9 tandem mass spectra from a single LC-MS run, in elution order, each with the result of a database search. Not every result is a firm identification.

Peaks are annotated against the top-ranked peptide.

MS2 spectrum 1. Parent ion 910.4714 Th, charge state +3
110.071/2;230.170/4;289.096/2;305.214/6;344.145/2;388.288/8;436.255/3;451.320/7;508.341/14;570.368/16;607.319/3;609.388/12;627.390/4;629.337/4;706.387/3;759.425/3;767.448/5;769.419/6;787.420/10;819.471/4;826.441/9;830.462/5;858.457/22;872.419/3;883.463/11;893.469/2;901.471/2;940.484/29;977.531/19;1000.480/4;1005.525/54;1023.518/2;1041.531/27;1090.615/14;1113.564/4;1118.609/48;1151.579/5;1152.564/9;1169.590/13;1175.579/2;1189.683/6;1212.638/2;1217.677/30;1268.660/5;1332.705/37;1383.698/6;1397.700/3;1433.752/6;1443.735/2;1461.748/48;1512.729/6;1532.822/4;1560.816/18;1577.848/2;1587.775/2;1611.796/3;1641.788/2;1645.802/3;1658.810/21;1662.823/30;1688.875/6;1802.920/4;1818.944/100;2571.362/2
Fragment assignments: 451.320 (y1), 508.341 (y2), 609.388 (y3), 769.419 (y4), 826.441 (y5), 883.463 (y6), 940.484 (y7), 1041.531 (y8), 1169.590 (y9), 1268.660 (y10), 1397.700 (y11), 1512.729 (y12), 1611.796 (y13), 570.368 (b2), 627.390 (b3), 787.420 (b4), 858.457 (b5), 1005.525 (b6), 1118.609 (b7), 1217.677 (b8), 1332.705 (b9), 1461.748 (b10), 1560.816 (b11), 1688.875 (b12), 1023.518 (y8-H2O), 1151.579 (y9-H2O), 1152.564 (y9-NH3), 1443.735 (b10-H2O), 759.425 (a4), 830.462 (a5), 977.531 (a6), 1090.615 (a7), 1189.683 (a8), 1433.752 (a10), 1532.822 (a11), 289.096 (int(GC[Carbamidomethyl]A)), 344.145 (int(VDE)), 110.071 (Imm-H), 305.214 (cleaved tag)
Leading candidate: K[TMTpro]HGC[Carbamidomethyl]AFLVDEVQTGGGC[Carbamidomethyl]TGK[TMTpro] 99%
Elemental formula: C104[13C]14H191N29[15N]4O36S2; Share of listed intensity explained: 70%; Source protein: 4-aminobutyrate aminotransferase, mitochondrial (Abat, P50554); Position in protein: 318-337

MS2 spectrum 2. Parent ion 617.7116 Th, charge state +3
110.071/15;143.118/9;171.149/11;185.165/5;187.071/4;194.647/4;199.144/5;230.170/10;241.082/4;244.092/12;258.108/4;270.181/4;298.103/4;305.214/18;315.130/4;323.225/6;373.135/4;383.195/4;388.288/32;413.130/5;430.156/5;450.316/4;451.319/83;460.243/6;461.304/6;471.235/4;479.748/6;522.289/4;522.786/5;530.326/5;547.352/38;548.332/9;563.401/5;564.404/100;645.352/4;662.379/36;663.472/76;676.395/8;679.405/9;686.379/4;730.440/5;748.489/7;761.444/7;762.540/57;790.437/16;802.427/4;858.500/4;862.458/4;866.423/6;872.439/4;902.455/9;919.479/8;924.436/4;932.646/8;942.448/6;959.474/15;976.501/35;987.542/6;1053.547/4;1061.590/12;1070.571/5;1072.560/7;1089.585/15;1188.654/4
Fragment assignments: 451.319 (y1), 564.404 (y2), 663.472 (y3), 762.540 (y4), 932.646 (y6), 547.352 (b2), 662.379 (b3), 790.437 (b4), 919.479 (b5), 460.243 (b5²⁺), 976.501 (b6), 1089.585 (b7), 1188.654 (b8), 530.326 (b2-NH3), 645.352 (b3-NH3), 902.455 (b5-NH3), 959.474 (b6-NH3), 479.748 (b6-H2O²⁺), 1072.560 (b7-NH3), 1061.590 (a7), 171.149 (int(VV-CO)), 187.071 (int(EG)), 199.144 (int(VV)), 244.092 (int(DQ)), 258.108 (int(QE)), 270.181 (int(GIV)), 315.130 (int(QEG)), 373.135 (int(DQE)), 430.156 (int(DQEG)), 548.332 (int(K[TMTpro]D)), 676.395 (int(K[TMTpro]DQ)), 305.214 (cleaved tag)
Leading candidate: NK[TMTpro]DQEGIVVLK[TMTpro] 99%
Elemental formula: C70[13C]14H145N17[15N]4O24; Share of listed intensity explained: 75%; Source protein: Intersectin-1 (Itsn1, Q9WVE9); Position in protein: 461-471

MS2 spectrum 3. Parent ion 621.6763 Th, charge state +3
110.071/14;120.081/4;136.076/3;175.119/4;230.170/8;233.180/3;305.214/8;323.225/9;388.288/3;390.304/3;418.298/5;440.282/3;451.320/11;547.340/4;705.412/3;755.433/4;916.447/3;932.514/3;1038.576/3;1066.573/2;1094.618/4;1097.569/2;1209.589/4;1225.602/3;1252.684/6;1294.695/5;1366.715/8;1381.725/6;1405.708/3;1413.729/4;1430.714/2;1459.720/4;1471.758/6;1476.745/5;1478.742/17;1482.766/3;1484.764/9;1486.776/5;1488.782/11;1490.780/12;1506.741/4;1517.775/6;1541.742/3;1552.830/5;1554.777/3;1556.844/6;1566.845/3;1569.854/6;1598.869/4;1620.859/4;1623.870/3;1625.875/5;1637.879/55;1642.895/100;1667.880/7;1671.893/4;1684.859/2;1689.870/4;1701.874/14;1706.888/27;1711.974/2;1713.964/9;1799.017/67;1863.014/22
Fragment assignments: 451.320 (y1), 418.298 (b1), 547.340 (b2), 705.412 (b4), 1066.573 (b7), 1094.618 (y7-CH4SO), 1252.684 (y9-CH4SO), 1381.725 (y10-CH4SO), 390.304 (a1), 1038.576 (a7), 1863.014 (precursor), 305.214 (cleaved tag)
Leading candidate: [TMTpro]-IEGTPLEAM[Oxidation]QK[TMTpro] with a sodium ion in place of a proton (+21.982 Da); the site is not settled 30%

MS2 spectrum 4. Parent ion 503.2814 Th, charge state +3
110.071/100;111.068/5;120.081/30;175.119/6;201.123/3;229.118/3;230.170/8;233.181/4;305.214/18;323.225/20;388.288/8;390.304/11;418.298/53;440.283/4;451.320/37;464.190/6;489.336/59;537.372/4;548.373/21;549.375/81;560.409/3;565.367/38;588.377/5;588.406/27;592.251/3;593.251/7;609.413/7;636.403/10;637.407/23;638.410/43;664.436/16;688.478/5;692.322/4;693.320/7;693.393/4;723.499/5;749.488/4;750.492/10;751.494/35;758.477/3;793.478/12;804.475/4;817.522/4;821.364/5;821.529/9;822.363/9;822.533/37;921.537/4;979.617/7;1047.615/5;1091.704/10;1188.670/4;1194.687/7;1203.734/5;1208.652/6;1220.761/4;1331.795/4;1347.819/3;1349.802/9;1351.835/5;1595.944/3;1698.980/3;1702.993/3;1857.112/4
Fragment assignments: 175.119 (y1), 464.190 (y3), 592.251 (y4), 418.298 (b1), 489.336 (b2), 588.406 (b3), 390.304 (a1), 560.409 (a3), 305.214 (cleaved tag), 593.251 (y4 iso1)
Leading candidate: [TMTpro]-LAVVEVQC[Carbamidomethyl]ER selected as M+1 98%
Elemental formula: C58[13C]7H112N16[15N]2O20S; Share of listed intensity explained: 21%

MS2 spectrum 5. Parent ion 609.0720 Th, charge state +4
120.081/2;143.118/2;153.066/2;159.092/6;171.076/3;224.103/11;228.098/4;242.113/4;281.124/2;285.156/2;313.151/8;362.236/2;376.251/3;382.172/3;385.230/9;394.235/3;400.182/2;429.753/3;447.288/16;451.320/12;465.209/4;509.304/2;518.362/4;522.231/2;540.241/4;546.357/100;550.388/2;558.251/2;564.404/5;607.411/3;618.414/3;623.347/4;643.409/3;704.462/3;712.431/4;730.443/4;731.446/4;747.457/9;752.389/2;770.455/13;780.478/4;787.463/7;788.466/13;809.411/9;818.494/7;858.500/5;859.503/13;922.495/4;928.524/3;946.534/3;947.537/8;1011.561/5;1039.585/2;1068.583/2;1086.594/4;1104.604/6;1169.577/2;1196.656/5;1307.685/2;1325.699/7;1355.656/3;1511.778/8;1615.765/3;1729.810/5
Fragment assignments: 451.320 (y1), 550.388 (y2), 607.411 (y3), 704.462 (y4), 1196.656 (y8), 1325.699 (y9), 1511.778 (y10), 362.236 (b1), 509.304 (b2), 623.347 (b3), 752.389 (b4), 809.411 (b5), 922.495 (b6), 1615.765 (b11), 1729.810 (b12), 1307.685 (y9-H2O), 120.081 (Imm-F), 159.092 (Imm-W)
Leading candidate: [TMTpro]-GFNEGLWEIENNPGVK[TMTpro] + a sodium ion in place of a proton (+21.982 Da) (site open) 90%
Source protein: Hepatoma-derived growth factor-related protein 3 (Hdgfl3, Q923W4); Position in protein: 80-95

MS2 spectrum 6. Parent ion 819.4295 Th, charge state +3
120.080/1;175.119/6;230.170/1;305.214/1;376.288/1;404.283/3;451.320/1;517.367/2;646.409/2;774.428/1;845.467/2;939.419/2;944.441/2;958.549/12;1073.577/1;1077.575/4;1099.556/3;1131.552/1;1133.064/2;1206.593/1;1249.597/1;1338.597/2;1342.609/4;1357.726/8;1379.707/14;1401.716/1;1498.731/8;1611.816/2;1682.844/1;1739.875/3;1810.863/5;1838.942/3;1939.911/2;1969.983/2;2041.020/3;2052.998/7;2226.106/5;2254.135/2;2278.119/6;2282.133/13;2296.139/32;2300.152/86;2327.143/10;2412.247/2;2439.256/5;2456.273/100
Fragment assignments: 175.119 (y1), 774.428 (y7), 845.467 (y8), 958.549 (y9), 1073.577 (y10), 1357.726 (y13), 1810.863 (y17), 1939.911 (y18), 2052.998 (y19), 404.283 (b1), 517.367 (b2), 646.409 (b3), 1099.556 (b7), 1498.731 (b11), 1611.816 (b12), 1682.844 (b13), 1739.875 (b14), 1838.942 (b15), 1969.983 (b16), 2041.020 (b17), 376.288 (a1), 2456.273 (precursor), 305.214 (cleaved tag)
Leading candidate: [TMTpro]-VIESTQDLGNDLAGVMALQR + a sodium ion in place of a proton (+21.982 Da) (site open) 90%
Source protein: Spectrin beta chain (Sptbn1, A6JQC5); Position in protein: 977-996

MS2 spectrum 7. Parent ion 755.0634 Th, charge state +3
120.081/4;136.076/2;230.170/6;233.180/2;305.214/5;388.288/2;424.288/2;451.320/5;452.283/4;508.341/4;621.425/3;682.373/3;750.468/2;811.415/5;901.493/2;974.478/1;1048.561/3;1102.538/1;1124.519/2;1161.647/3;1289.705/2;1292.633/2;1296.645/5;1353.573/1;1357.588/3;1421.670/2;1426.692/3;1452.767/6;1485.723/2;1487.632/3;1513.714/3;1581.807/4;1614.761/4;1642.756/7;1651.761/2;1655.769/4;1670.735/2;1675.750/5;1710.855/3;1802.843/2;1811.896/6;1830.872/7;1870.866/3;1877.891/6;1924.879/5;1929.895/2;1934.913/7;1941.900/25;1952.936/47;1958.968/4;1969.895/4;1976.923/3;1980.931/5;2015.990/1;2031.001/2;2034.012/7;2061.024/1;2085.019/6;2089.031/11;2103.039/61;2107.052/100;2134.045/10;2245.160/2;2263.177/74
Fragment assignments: 451.320 (y1), 508.341 (y2), 621.425 (y3), 750.468 (y4), 901.493 (y5), 1048.561 (y6), 1161.647 (y7), 1289.705 (y8), 1452.767 (y9), 1581.807 (y10), 1710.855 (y11), 1811.896 (y12), 452.283 (b1), 682.373 (b3), 811.415 (b4), 974.478 (b5), 1102.538 (b6), 1513.714 (b9), 1642.756 (b10), 424.288 (a1), 1485.723 (a9), 1614.761 (a10), 2263.177 (precursor), 120.081 (Imm-F), 136.076 (Imm-Y), 305.214 (cleaved tag)
Leading candidate: [TMTpro]-FTEEYQLFEELGK[TMTpro] + a sodium ion in place of a proton (+21.982 Da) (site open) 40%

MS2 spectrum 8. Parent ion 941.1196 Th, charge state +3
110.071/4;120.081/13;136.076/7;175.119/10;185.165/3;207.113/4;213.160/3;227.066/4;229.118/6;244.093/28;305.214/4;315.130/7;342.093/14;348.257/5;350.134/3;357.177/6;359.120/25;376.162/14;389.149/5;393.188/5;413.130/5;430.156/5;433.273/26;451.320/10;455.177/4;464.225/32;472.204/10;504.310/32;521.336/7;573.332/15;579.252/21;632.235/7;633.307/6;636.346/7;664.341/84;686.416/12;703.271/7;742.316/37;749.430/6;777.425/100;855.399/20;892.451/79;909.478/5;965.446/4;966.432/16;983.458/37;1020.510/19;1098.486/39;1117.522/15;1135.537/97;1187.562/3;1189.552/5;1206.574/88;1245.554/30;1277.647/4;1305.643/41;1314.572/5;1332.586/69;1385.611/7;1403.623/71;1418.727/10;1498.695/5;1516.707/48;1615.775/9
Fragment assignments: 175.119 (y1), 393.188 (y2), 464.225 (y3), 579.252 (y4), 742.316 (y5), 855.399 (y6), 983.458 (y7), 1098.486 (y8), 1245.554 (y9), 1332.586 (y10), 1403.623 (y11), 1516.707 (y12), 1615.775 (y13), 965.446 (y16²⁺), 433.273 (b1), 504.310 (b2), 664.341 (b3), 777.425 (b4), 892.451 (b5), 1020.510 (b6), 1135.537 (b7), 1206.574 (b8), 1305.643 (b9), 1418.727 (b10), 376.162 (y2-NH3), 966.432 (y7-NH3), 1314.572 (y10-H2O), 1385.611 (y11-H2O), 1498.695 (y12-H2O), 1117.522 (b7-H2O), 1189.552 (b8-NH3), 636.346 (a3), 749.430 (a4), 1277.647 (a9), 185.165 (int(VI-CO)), 213.160 (int(VI)), 229.118 (int(LD)), 244.093 (int(DQ)), 315.130 (int(QDA)), 350.134 (int(SFD)), 357.177 (int(LDQ)), 359.120 (int(DQD)), 389.149 (int(C[Carbamidomethyl]LD)), 430.156 (int(DQDA)), 472.204 (int(LDQD)), 120.081 (Imm-F), 136.076 (Imm-Y), 305.214 (cleaved tag)
Leading candidate: [TMTpro]-QAC[Carbamidomethyl]LDQDAVIASFDQLYDAW[Dioxidation]R 90%
Elemental formula: C117[13C]7H186N30[15N]2O41S; Share of listed intensity explained: 92%; Source protein: Hyaluronan and proteoglycan link protein 1 (Hapln1, P03994); Position in protein: 179-199

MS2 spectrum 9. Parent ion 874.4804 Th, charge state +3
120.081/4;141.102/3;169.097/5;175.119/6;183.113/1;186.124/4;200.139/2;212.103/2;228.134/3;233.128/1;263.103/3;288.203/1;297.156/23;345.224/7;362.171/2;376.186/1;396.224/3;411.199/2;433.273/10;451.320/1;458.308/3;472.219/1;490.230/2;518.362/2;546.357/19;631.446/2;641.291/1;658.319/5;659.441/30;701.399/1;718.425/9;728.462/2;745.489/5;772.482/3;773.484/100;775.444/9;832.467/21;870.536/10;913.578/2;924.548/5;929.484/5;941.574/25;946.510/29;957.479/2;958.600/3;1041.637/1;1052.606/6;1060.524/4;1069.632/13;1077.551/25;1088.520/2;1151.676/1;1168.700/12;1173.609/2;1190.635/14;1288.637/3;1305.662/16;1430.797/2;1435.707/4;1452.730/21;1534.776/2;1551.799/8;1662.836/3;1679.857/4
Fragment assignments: 175.119 (y1), 288.203 (y2), 345.224 (y3), 458.308 (y4), 718.425 (y6), 775.444 (y7), 832.467 (y8), 946.510 (y9), 1077.551 (y10), 1190.635 (y11), 1305.662 (y12), 1452.730 (y13), 1551.799 (y14), 1679.857 (y15), 433.273 (b1), 546.357 (b2), 659.441 (b3), 773.484 (b4), 870.536 (b5), 941.574 (b6), 1069.632 (b7), 1168.700 (b8), 1430.797 (b10), 701.399 (y6-NH3), 929.484 (y9-NH3), 1060.524 (y10-NH3), 1173.609 (y11-NH3), 1288.637 (y12-NH3), 1435.707 (y13-NH3), 1534.776 (y14-NH3), 1662.836 (y15-NH3), 924.548 (b6-NH3), 1052.606 (b7-NH3), 1151.676 (b8-NH3), 518.362 (a2), 631.446 (a3), 745.489 (a4), 913.578 (a6), 1041.637 (a7), 141.102 (int(PA-CO)), 169.097 (int(PA)), 200.139 (int(LN-CO)), 212.103 (int(NP)), 228.134 (int(LN)), 263.103 (int(FD)), 297.156 (int(PAQ)), 362.171 (int(VFD)), 376.186 (int(FDL)), 396.224 (int(LNPA)), 411.199 (int(NPAQ)), 490.230 (int(QVFD)), 658.319 (int(PAQVFD)), 120.081 (Imm-F)
Leading candidate: [TMTpro]-QLLNPAQVFDLMNGGPYLGLR selected as M+1 99%
Elemental formula: C113[13C]7H191N29[15N]2O32S; Share of listed intensity explained: 96%; Source protein: Diacylglycerol kinase (Dgkh, D3ZSZ6); Position in protein: 546-566

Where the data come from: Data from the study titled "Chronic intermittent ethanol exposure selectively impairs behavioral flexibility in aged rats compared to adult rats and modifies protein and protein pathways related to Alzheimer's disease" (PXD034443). Sampled organism(s): Rattus norvegicus. Experimental condition: material: hippocampus; time: young adult (8 weeks old at start); tmt mix: ethanol gavage and water gavage rats; fraction: 24. The enzyme used for digestion was trypsin. What were the spectra measured on? Q Exactive HF.